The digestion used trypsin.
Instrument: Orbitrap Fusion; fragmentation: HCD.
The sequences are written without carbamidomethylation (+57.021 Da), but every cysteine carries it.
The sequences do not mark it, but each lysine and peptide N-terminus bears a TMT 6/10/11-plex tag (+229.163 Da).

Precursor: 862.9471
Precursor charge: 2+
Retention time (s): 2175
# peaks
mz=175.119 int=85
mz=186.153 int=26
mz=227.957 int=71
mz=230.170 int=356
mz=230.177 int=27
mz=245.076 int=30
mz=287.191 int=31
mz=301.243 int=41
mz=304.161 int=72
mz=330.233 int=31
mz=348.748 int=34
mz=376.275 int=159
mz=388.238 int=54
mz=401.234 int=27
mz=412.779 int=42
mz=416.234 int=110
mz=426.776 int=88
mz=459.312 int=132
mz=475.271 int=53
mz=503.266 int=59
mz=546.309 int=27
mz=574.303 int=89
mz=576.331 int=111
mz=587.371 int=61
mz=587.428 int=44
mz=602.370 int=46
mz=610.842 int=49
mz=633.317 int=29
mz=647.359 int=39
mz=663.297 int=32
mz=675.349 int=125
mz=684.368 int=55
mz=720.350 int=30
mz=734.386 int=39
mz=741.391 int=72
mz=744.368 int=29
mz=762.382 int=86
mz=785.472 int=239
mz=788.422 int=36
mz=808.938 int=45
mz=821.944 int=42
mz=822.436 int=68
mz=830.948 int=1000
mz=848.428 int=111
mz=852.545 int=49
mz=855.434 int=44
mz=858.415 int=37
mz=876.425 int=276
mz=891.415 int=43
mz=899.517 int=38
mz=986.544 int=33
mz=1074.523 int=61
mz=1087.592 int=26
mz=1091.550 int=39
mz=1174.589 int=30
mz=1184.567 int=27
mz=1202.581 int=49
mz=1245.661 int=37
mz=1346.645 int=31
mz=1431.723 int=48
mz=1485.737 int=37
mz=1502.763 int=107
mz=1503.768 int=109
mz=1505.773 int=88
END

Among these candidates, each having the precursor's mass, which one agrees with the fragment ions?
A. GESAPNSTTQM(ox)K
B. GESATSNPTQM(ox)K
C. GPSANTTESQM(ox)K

B: GESATSNPTQM(ox)K.

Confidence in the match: confident, 99%
Fragment assignments: 230.170 [cleaved tag] | 287.191 [b1] | 376.275 [y1] | 388.238 [a2] | 416.234 [b2] | 459.312 [y2-CH4SO] | 475.271 [a3] | 503.266 [b3] | 546.309 [a4] | 574.303 [b4] | 587.371 [y3-CH4SO] | 647.359 [a5] | 675.349 [b5] | 734.386 [a6] | 744.368 [b6-H2O] | 762.382 [b6] | 785.472 [y5-CH4SO] | 830.948 [prec-CH4SO^2+] | 848.428 [a7] | 858.415 [b7-H2O] | 876.425 [b7] | 899.517 [y6-CH4SO] | 986.544 [y7-CH4SO] | 1074.523 [b9] | 1087.592 [y8-CH4SO] | 1174.589 [a10] | 1184.567 [b10-H2O] | 1202.581 [b10] | 1245.661 [y10-CH4SO]